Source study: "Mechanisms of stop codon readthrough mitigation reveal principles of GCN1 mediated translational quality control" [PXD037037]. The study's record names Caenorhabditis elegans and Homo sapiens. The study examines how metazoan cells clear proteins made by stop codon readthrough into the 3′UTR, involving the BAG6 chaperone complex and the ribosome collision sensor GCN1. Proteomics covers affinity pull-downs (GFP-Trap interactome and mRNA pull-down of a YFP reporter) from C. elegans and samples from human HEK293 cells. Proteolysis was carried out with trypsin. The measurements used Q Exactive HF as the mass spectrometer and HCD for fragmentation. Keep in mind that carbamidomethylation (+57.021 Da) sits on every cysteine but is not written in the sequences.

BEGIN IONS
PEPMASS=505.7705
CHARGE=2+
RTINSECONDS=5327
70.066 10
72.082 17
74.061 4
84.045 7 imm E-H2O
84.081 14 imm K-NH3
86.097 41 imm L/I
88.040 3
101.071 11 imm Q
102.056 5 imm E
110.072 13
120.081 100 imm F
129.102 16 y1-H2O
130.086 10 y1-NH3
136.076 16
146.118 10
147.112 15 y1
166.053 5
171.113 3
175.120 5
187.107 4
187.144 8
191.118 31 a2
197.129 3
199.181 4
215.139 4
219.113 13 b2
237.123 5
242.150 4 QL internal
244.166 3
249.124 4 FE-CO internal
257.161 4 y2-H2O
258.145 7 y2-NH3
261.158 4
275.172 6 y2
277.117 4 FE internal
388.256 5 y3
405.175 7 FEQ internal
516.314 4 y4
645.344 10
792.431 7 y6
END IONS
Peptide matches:
1. FAFEQLQK, probability 99%
Mods: none; Precursor mass error: +3.1 ppm; Bonds covered: 5 of 7; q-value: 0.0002; Protein: Protein phosphatase 1 regulatory subunit 14B (CELE_F55C10.5, Q7YX00); Protein positions: 81-88; Protein's organism: Caenorhabditis elegans; Order not shown by the fragments: F1-A2, F3-E4